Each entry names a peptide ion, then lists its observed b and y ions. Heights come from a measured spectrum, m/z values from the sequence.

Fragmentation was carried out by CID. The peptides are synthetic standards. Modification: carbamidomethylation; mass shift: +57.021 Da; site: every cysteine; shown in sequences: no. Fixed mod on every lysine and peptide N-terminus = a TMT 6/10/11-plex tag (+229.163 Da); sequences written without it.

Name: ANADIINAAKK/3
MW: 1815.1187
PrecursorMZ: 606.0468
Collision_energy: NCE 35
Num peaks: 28
188.642 6 y1++
301.207 35 b1
367.270 18 y2++
376.276 62 y1
402.789 42 y3++
415.250 47 b2
438.308 66 y4++
486.287 45 b3
495.329 100 y5++
551.871 57 y6++
601.314 3 b4
608.413 67 y7++
665.927 18 y8++
701.445 36 y9++
714.398 88 b5
720.932 52 b10++
733.534 38 y2
758.467 50 y10++
804.571 42 y3
827.482 38 b6
875.608 25 y4
941.525 23 b7
989.651 42 y5
1012.562 15 b8
1083.600 11 b9
1102.735 14 y6
1215.819 3 y7
1330.846 2 y8

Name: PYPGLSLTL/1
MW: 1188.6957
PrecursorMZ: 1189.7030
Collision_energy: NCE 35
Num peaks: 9
490.286 76 b2
587.339 4 b3
644.361 24 b4
700.424 49 y7
757.445 63 b5
844.477 81 b6
863.487 2 y8
957.561 93 b7
1058.608 100 b8

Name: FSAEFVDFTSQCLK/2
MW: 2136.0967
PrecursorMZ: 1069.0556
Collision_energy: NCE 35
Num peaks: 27
376.276 18 y1
377.239 9 b1
464.271 14 b2
489.360 10 y2
535.308 16 b3
649.390 19 y3
664.350 54 b4
777.449 5 y4
811.419 42 b5
864.481 27 y5
880.940 1 y13++
910.487 39 b6
965.529 30 y6
1025.514 100 b7
1112.597 80 y7
1172.583 16 b8
1227.624 47 y8
1273.630 12 b9
1326.693 22 y9
1360.662 2 b10
1473.761 23 y10
1488.721 6 b11
1602.803 6 y11
1648.751 7 b12
1673.841 8 y12
1760.873 12 y13
1761.836 14 b13

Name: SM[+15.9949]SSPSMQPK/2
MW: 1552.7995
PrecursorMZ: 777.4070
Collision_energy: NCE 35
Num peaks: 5
473.328 100 y2
638.302 33 b4
732.428 17 y4
916.512 50 y6
1081.486 67 b8

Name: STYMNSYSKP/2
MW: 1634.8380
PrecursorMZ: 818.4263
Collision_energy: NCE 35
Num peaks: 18
317.202 3 b1
405.732 1 y5++
418.250 3 b2
473.328 4 y2
560.361 4 y3
581.313 9 b3
660.329 3 y9++
712.354 11 b4
723.424 6 y4
760.895 100 b9++
826.397 4 b5
913.429 4 b6
924.499 7 y6
1055.539 5 y7
1076.492 5 b7
1163.524 6 b8
1218.603 5 y8
1319.650 3 y9

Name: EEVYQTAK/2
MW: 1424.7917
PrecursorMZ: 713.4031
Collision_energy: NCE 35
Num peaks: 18
338.713 5 y4++
359.213 38 b1
376.276 81 y1
420.245 7 y5++
447.313 56 y2
469.779 4 y6++
488.255 99 b2
534.300 10 y7++
548.361 56 y3
587.324 72 b3
676.419 54 y4
750.387 42 b4
839.482 100 y5
878.446 47 b5
938.551 68 y6
979.493 35 b6
1050.531 33 b7
1067.593 27 y7

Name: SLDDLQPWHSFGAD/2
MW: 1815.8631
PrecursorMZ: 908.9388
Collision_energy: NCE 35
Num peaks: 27
317.202 3 b1
409.172 1 y4
430.286 4 b2
496.204 3 y5
545.313 39 b3
579.272 1 y10++
633.263 28 y6
636.786 6 y11++
660.340 81 b4
661.341 73 b9++
694.299 3 y12++
704.857 61 b10++
750.841 1 y13++
773.424 32 b5
778.391 21 b11++
806.901 70 b12++
819.342 11 y7
842.420 100 b13++
901.483 38 b6
916.395 16 y8
998.536 6 b7
1044.453 2 y9
1157.537 26 y10
1184.615 51 b8
1272.564 14 y11
1321.674 14 b9
1387.591 1 y12

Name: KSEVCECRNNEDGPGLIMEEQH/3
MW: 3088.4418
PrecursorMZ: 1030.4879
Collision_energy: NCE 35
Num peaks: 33
413.178 1 y3
587.428 2 b1
673.261 5 y5
674.460 2 b2
754.392 2 b8++
786.345 3 y6
803.503 3 b3
811.413 2 b9++
868.435 5 b10++
869.894 2 y15++
899.429 2 y7
902.571 2 b4
932.956 9 b11++
949.910 2 y16++
956.451 4 y8
990.469 100 b12++
1014.431 1 y17++
1018.980 3 b13++
1053.503 2 y9
1094.446 1 y18++
1096.017 4 b15++
1110.525 24 y10
1143.980 5 y19++
1152.559 16 b16++
1191.644 5 b6
1209.101 19 b17++
1225.552 2 y11
1274.622 8 b18++
1339.143 7 b19++
1403.664 14 b20++
1467.693 16 b21++
1468.637 23 y13
1979.932 3 b12

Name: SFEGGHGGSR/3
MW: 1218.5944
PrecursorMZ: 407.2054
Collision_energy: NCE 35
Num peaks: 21
175.119 3 y1
257.130 59 y5++
262.151 1 y2
285.641 9 y6++
314.152 100 y7++
317.202 2 b1
319.172 13 y3
376.194 98 y4
378.673 8 y8++
422.711 31 b6++
451.222 17 b7++
452.207 1 y9++
464.271 18 b2
479.733 3 b8++
513.253 10 y5
523.249 6 b9++
570.274 6 y6
593.313 48 b3
627.296 10 y7
650.335 8 b4
707.356 36 b5